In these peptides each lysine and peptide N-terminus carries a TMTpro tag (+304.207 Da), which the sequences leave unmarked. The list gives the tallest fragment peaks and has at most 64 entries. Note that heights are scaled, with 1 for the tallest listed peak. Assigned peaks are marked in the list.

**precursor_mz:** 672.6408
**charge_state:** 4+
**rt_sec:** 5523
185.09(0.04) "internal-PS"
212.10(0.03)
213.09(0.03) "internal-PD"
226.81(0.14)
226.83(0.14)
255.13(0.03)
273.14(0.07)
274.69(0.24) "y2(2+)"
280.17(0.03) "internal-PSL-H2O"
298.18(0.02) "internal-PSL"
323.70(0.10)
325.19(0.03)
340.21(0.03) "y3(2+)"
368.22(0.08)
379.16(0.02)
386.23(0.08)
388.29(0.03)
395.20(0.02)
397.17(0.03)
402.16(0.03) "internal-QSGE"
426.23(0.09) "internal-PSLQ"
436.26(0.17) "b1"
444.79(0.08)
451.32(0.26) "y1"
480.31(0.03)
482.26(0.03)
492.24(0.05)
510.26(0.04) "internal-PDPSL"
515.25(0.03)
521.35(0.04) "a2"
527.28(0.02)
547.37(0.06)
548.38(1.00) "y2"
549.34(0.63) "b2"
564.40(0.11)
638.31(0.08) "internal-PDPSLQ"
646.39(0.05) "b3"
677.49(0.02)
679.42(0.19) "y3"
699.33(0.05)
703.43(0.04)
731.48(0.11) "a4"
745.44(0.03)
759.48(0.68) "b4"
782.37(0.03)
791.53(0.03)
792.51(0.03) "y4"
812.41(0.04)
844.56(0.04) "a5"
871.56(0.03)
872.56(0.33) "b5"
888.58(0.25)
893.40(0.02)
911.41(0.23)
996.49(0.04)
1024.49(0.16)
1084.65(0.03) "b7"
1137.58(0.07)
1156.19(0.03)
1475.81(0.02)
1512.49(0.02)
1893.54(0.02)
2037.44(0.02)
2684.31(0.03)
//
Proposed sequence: MLPLIPDPSLQSGEILMPK (prob. 99%)
Modifications: only the fixed ones
Precursor mass error: +1.6 ppm
Matched intensity: 63%
Bond coverage: 10 of 18
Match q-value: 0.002
Organism: Bdellovibrio bacteriovorus
Observed mass: 2686.534 Da

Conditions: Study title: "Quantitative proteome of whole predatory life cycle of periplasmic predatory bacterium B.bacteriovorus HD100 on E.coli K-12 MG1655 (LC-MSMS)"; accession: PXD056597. Sample from Bdellovibrio bacteriovorus HD100. The sample: strain: HD100 and K-12 MG1655; material: cell pellet; genotype: wild type; medium: Ca/HEPES buffer. Digestion of the proteins employed trypsin. Instrument for these spectra: Orbitrap Fusion Lumos.